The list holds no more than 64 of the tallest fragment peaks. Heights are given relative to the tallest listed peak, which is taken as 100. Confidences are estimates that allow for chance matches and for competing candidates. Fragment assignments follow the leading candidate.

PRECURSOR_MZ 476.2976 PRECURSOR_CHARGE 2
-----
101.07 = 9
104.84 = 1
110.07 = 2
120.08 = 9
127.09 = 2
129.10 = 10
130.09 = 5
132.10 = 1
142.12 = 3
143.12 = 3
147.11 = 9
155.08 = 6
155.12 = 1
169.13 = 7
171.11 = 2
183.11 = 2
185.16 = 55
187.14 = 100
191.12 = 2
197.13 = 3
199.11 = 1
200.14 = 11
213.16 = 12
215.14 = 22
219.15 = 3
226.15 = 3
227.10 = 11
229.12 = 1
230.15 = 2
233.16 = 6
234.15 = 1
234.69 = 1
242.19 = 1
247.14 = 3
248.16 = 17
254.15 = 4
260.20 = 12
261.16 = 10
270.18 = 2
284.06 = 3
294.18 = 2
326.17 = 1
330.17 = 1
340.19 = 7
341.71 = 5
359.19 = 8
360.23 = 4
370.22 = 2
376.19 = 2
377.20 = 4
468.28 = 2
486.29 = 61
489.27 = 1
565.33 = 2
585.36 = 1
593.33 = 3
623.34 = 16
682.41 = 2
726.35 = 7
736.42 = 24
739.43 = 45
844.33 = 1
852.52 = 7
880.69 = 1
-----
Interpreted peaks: 147.11 -> y1 +K; 260.20 -> y2 +L; 486.29 -> y4 +PE; 585.36 -> y5 +V; 682.41 -> y6 +P; 341.71 -> y6^2; 739.43 -> y7 +G; 370.22 -> y7^2; 852.52 -> y8 +L; 213.16 -> b2 +VL; 270.18 -> b3 +G; 129.10 -> y1-H2O; 130.09 -> y1-NH3; 468.28 -> y4-H2O; 185.16 -> a2; 242.19 -> a3; 254.15 -> internal-GPV; 294.18 -> internal-PVP; 326.17 -> internal-VPE; 340.19 -> internal-PEL
Hits:
1. VLGPVPELK, 99%
Modifications: none | Elemental formula: C45H78N10O12 | Theoretical neutral mass: 950.5801 Da | Precursor error: +0.6 ppm | Intensity explained: 43% | Cleavages seen: 7 of 8 | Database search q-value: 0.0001 | Organism: Danio rerio

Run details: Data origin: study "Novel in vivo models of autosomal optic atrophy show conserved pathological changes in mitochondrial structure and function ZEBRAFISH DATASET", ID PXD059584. This one is from Danio rerio. Experimental condition: material: larval heads. Digestion enzyme: trypsin. MS/MS acquired on Q Exactive. Peaks come from MaxQuant's processed lists, in which most multiply charged fragments are given as 1+.